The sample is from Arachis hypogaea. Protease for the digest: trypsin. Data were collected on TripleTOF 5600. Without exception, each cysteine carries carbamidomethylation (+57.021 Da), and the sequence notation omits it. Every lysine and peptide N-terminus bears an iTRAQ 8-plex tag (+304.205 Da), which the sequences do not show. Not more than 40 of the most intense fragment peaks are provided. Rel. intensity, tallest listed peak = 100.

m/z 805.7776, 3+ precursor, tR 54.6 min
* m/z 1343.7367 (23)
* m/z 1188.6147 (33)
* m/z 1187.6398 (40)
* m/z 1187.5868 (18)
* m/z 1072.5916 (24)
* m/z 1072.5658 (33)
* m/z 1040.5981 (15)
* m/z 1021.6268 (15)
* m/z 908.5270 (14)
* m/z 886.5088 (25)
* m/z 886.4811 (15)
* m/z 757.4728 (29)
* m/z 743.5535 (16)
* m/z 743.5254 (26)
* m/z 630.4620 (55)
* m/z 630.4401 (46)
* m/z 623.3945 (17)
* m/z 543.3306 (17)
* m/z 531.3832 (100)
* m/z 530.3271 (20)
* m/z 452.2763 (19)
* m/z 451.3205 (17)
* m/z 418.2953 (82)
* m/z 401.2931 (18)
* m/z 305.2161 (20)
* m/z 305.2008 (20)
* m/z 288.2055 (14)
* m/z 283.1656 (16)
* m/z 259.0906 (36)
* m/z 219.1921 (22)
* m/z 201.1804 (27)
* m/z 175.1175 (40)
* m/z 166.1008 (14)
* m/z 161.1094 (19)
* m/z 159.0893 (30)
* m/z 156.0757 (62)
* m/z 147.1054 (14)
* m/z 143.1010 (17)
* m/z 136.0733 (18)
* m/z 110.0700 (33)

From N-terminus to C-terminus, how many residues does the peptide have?
It contains 18 residues.

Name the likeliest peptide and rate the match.
1. ILVLNNTGVDWEQVELLR (confident)

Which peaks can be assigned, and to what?
mz,ion
175.12,y1
288.21,y2
401.29,y3
530.33,y4
886.51,y7
1072.57,y8
1187.59,y9
418.30,b1
531.38,b2
630.44,b3
743.53,b4
159.09,imm(W)

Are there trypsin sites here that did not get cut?
No missed sites.

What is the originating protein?
CAP-Gly domain-containing protein (Ahy_A04g020902, A0A445DIV9), residues 213 to 230.

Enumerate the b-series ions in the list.
b1, b2, b3 and b4.

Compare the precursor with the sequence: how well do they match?
That is an error of -15.2 ppm, since the calculated m/z is 805.7898.